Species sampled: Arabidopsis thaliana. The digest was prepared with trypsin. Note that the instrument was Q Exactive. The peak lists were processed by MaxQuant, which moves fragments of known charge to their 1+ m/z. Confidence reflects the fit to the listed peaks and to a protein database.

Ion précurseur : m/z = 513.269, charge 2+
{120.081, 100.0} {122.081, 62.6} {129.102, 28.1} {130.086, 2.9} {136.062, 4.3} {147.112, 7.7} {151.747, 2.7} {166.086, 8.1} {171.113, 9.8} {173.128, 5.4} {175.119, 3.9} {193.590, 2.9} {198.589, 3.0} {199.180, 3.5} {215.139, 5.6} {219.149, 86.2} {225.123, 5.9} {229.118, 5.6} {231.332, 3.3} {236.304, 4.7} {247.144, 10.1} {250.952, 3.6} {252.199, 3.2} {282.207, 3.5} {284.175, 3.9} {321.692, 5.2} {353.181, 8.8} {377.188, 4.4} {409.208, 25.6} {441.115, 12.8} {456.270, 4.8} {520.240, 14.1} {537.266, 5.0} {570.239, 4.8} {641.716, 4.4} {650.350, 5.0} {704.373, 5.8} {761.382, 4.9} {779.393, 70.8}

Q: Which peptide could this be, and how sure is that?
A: FVEIQFDK
Match confidence: almost certain, 99%

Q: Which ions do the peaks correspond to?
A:
120.081 → imm. F
129.102 → y1-H2O
130.086 → y1-NH3
147.112 → y1
219.149 → a2
229.118 → VE internal
247.144 → b2
409.208 → y3
520.240 → y4-NH3
537.266 → y4
650.350 → y5
761.382 → y6-H2O
779.393 → y6

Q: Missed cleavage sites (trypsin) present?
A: None were missed.

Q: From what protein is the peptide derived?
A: Myosin-9 (XI-C, F4HXP9), residues 226 to 233 (other genes whose proteins hold it: 16).

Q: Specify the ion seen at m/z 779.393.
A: m/z: 779.393 | Ion: y6 | Description: the last 6 residues (EIQFDK), charge 1+

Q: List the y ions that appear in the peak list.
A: y1, y3, y4, y5 and y6.